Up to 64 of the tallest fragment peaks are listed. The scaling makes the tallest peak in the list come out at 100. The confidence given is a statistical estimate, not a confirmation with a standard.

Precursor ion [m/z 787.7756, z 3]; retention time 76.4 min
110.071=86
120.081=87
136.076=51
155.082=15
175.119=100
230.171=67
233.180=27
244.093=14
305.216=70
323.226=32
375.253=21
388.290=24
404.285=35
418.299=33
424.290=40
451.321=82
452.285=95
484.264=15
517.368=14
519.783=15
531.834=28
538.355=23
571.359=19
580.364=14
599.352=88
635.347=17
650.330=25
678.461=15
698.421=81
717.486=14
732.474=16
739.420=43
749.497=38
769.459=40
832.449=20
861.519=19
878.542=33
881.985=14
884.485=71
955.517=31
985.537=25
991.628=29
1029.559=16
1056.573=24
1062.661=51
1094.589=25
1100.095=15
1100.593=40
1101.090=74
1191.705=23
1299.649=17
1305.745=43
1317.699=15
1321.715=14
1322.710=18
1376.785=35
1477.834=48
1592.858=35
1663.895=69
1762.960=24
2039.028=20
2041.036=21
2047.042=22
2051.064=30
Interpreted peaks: 175.119 = y1; 678.461 = y3; 749.497 = y4; 375.253 = y4^2; 878.542 = y5; 991.628 = y6; 1062.661 = y7; 531.834 = y7^2; 1191.705 = y8; 1305.745 = y9; 1376.785 = y10; 1477.834 = y11; 739.420 = y11^2; 1592.858 = y12; 1663.895 = y13; 832.449 = y13^2; 1762.960 = y14; 881.985 = y14^2; 955.517 = y15^2; 452.285 = b1; 599.352 = b2; 698.421 = b3; 769.459 = b4; 884.485 = b5; 985.537 = b6; 1056.573 = b7; 1299.649 = b9; 732.474 = y4-17; 861.519 = y5-17; 424.290 = a1; 571.359 = a2; 244.093 = int(NE); 120.081 = imm(F); 305.216 = whole tag
Best hit: [+304.2071]-FFVADTANEALEAAK[+304.2071]R
Confidence in the match: confident, 99%
Formula: C94[13C]14H171N23[15N]4O31
Calculated mass: 2360.2985 Da
Backbone bonds with an ion: 14 of 15
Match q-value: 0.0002
From protein: Succinate--CoA ligase [GDP-forming] subunit beta, mitochondrial (SUCLG2, Q96I99)
Observed mass: 2360.305 Da

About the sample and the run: Material from Homo sapiens was analysed. Protease: trypsin. For these spectra the fragmentation method was HCD.